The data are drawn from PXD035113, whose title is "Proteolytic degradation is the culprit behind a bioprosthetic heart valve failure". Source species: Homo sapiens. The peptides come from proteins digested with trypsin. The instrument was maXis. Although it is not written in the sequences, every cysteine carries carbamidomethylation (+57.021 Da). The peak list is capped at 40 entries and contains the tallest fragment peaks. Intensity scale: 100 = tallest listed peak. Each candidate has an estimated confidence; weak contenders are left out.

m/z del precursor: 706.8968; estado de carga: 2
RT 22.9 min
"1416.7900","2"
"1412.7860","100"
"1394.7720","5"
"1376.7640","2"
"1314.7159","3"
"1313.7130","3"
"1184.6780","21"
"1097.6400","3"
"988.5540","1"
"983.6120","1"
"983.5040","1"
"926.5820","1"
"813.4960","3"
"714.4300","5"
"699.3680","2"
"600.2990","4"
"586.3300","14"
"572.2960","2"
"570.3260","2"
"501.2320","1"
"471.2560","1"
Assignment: VESGGGLVKPGGSLR (confident, 99%)
Mods: none | Elemental formula: C60H105N19O20 | Calculated mass: 1411.7783 Da | Precursor error: +0.5 ppm | Intensity explained: 90% | Cleavages seen: 8 of 14 | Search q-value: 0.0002 | Order taken from the database: P10-R15
Fragment assignments:
y6: 586.3300
b7: 600.2990
b8: 699.3680
y7: 714.4300
y8: 813.4960
y9: 926.5820
y10: 983.6120
y12: 1097.6400
y13: 1184.6780
y14: 1313.7130
y14 M+1: 1314.7159
precursor: 1412.7860